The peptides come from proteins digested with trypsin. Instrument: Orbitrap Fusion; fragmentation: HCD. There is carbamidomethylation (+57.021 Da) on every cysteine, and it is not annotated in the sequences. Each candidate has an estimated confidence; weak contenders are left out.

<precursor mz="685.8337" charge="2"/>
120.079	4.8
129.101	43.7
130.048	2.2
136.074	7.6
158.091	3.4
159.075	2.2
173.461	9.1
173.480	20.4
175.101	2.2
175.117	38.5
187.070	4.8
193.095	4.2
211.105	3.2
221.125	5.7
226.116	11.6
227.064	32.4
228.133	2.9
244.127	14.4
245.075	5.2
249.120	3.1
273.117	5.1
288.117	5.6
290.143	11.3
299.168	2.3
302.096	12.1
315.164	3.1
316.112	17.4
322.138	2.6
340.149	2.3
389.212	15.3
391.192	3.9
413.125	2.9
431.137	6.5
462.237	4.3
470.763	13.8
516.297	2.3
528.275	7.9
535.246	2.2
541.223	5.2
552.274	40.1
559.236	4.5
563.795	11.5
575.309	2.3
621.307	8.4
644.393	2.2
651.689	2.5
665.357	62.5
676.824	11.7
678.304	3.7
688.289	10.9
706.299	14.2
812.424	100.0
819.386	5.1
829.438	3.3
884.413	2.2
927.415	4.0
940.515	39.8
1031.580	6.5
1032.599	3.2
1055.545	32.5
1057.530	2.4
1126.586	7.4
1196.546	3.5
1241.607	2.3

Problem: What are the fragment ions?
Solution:
y1 +R: 175.117
y2 +D: 290.143
y3 +V: 389.212
y4 +Y: 552.274
y5 +L: 665.357
y6 +F: 812.424
y7 +K: 940.515
y7++: 470.763
y8 +D: 1055.545
y8++: 528.275
y9 +A: 1126.586
y9++: 563.795
y10 +D: 1241.607
y10++: 621.307
b1 +(+42.01)-S: 130.048
b2 +D: 245.075
b3 +A: 316.112
b4 +D: 431.137
b5 +K: 559.236
b6 +F: 706.299
b7 +L: 819.386
b10 +YVD: 1196.546
y1-NH3: 158.091
y2-NH3: 273.117
y4-NH3: 535.246
b2-H2O: 227.064
b4-H2O: 413.125
b5-H2O: 541.223
b6-H2O: 688.289
a3: 288.117
a6: 678.304
parent-H2O++: 676.824
internal-DA-CO: 159.075
internal-DA: 187.070
internal-DK: 244.127
internal-DAD: 302.096
internal-ADK: 315.164
internal-DKF: 391.192
imm. F: 120.079
imm. Y: 136.074

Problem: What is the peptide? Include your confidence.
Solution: (+42.01)-SDADKFLYVDR - confident, 99%

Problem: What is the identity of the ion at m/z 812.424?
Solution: The identity of the m/z 812.424 peak is y6: the last 6 residues (FLYVDR), charge 1+.

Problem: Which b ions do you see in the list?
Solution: b1, b2, b3, b4, b5, b6, b7 and b10.

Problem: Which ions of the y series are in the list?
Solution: y1, y2, y3, y4, y5, y6, y7, y8, y9 and y10.